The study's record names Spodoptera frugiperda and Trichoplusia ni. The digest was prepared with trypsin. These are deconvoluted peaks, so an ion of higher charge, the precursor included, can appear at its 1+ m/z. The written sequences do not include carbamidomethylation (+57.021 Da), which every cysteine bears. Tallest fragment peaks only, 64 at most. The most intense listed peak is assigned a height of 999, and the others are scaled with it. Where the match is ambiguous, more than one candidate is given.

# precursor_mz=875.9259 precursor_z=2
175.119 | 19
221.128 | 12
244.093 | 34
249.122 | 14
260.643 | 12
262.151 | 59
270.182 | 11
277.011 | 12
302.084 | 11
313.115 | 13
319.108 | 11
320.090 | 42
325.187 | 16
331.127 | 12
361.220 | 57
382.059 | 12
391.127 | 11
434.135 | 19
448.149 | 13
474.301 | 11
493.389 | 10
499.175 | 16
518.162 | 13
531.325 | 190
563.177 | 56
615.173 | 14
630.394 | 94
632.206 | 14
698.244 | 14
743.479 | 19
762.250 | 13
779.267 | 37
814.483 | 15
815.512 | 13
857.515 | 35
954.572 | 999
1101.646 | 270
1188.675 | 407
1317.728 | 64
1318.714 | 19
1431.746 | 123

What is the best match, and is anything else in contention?
DGM(ox)NESFPNLVGLVSR - almost certain

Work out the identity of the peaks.
y9	954.57
y11	1188.68
y10	1101.65
y5	531.33
y13	1431.75
y6	630.39
y12	1317.73
y2	262.15
y3	361.22
b5	563.18
b3	320.09
b7-18	779.27
y8	857.52
int(NE)	244.09
y1	175.12
y7	743.48
b4	434.14
int(PNL)	325.19
b5-64	499.18
b6-18	632.21
int(NES-18)	313.12
int(GM(ox)NE)	448.15
int(NES)	331.13
int(M(ox)NE)	391.13
y4	474.30
int(GM(ox)N)	319.11
int(LVG)	270.18
b3-18	302.08

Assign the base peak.
What appears at m/z 954.572 is y9, namely the last 9 residues (PNLVGLVSR), charge 1+.